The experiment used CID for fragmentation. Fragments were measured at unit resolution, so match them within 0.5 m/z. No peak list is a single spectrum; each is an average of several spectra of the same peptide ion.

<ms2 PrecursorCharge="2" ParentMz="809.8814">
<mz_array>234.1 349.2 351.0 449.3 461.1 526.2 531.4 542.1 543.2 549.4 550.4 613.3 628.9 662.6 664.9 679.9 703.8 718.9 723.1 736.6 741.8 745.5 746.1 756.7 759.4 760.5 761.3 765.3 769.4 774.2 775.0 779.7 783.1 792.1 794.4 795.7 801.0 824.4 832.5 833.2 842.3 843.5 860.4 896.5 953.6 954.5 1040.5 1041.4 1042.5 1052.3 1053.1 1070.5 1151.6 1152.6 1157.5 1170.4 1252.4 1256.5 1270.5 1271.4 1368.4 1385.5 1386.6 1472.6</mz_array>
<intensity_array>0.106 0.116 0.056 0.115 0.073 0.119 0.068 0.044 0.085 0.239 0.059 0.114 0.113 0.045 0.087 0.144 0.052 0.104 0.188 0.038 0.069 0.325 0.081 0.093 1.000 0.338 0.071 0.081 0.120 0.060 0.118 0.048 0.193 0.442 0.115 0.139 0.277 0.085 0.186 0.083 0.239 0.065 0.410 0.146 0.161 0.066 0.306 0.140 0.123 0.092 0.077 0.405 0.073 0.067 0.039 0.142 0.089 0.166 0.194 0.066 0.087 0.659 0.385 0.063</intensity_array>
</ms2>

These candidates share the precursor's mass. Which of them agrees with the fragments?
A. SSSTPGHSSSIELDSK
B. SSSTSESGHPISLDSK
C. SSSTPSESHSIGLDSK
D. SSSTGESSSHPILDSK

B. Matched ions (b and y): 11 for A, 18 for B, 12 for C and 13 for D.

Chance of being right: 99%
Marked peaks: 234.1 (y2 or a3), 349.2 (y3), 531.4 (y5-H2O), 549.4 (y5), 550.4 (y5 iso1), 628.9 (y12^2), 723.1 (b8 or y14^2), 759.4 (y7), 760.5 (y7 iso1), 801.0 (prec-H2O^2), 842.3 (b9-H2O), 860.4 (b9), 896.5 (y8), 953.6 (y9), 954.5 (y9 iso1), 1040.5 (y10), 1041.4 (y10 iso1), 1052.3 (b11-H2O), 1070.5 (b11), 1151.6 (y11-H2O), 1157.5 (b12), 1256.5 (y12), 1270.5 (b13), 1271.4 (b13 iso1), 1385.5 (b14), 1386.6 (b14 iso1), 1472.6 (b15)